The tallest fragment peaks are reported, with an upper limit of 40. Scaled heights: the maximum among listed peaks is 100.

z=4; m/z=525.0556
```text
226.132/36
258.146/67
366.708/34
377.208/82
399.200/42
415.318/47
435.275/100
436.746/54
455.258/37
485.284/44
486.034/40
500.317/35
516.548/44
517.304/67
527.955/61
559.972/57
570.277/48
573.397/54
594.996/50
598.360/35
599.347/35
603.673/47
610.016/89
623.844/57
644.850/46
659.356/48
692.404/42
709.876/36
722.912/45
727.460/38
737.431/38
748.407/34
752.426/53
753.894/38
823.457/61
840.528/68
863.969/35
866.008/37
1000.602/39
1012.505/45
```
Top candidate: AHLIEKMFQPKNSKSLLL
Confidence in the match: high
Elemental formula: C96H161N25O25S
Mass error: +5.6 ppm
Cleavages seen: 5 of 17
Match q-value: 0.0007
Species: Mus musculus
Peak annotations: 435.275 -> b(4), 500.317 -> y(9)^2, 573.397 -> y(5), 692.404 -> b(6), 753.894 -> b(13)-H2O^2, 823.457 -> b(7)

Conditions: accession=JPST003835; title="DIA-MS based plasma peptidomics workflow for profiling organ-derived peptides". Sample organism: Mus musculus. Endogenous peptide extraction from mouse plasma (6 µL equivalent) and organs (400 µg equivalent); timsTOF HT LC-MS with DDA and DIA acquisition; some liver DDA runs compare precursor charge ranges 1-5 and 2-5. The sample: material: liver; extract: endogenous peptide extract. Data were acquired on peptides that had not been treated with a protease. The mass spectrometer used for acquisition was timsTOF HT.